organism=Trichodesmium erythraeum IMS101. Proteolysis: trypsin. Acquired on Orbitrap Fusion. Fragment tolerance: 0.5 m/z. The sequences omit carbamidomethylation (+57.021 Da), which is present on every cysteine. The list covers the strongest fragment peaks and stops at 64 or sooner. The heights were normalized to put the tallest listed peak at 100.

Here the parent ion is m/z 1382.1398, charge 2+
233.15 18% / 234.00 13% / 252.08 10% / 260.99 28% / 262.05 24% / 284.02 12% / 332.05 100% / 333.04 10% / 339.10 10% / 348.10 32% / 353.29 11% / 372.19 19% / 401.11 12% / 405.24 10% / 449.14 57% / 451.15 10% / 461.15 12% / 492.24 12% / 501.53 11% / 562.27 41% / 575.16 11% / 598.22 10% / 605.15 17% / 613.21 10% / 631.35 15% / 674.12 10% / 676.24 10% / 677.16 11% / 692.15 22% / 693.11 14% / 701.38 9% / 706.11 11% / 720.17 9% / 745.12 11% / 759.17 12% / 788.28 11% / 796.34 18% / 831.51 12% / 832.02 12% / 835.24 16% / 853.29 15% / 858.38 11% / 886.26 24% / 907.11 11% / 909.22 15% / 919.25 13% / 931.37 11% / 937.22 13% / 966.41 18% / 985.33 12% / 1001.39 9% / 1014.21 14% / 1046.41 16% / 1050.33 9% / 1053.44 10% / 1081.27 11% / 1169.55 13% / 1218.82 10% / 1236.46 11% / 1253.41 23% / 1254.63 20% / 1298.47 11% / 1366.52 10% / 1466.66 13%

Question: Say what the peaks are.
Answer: 234.00 is y2, 348.10 is y3, 449.14 is y4, 562.27 is y5, 796.34 is y7, 853.29 is y8, 966.41 is y9, 1253.41 is y12, 1366.52 is y13, 260.99 is b2, 332.05 is b3, 605.15 is b5, 706.11 is b6, 1298.47 is b11, 1236.46 is y12-NH3

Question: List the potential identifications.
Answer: M(ox)IALCTTCMAEVIGDDLGSFITNSK (confident, 98%)